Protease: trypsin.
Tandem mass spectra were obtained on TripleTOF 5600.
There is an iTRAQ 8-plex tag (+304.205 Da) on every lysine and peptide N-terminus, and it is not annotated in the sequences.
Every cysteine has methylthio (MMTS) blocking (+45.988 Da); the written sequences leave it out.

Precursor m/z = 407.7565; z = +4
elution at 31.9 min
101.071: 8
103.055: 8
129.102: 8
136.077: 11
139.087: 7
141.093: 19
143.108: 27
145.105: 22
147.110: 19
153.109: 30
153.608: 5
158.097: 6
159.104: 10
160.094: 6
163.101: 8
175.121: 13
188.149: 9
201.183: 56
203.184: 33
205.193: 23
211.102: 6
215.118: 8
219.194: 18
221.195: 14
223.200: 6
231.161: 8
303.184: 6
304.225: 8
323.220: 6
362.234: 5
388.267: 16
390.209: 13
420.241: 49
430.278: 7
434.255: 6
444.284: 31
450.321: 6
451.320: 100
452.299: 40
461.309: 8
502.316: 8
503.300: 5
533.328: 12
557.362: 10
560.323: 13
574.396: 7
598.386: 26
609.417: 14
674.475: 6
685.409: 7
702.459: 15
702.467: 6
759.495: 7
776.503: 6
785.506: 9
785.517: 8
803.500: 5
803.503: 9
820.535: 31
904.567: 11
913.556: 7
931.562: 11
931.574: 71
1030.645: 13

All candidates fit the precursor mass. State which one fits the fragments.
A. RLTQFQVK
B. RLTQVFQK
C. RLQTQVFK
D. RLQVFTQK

C (RLQTQVFK). Matching b and y ions: 5 for A, 5 for B, 9 for C and 5 for D.

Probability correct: 99%
Marked peaks:
451.320,y1
598.386,y2
702.459,b3
1030.645,b6
931.562,b5
557.362,b2-NH3
785.506,b4-H2O
803.503,b4
231.161,b1 2+
461.309,b1
101.071,immonium Q
574.396,b2
913.556,b5-H2O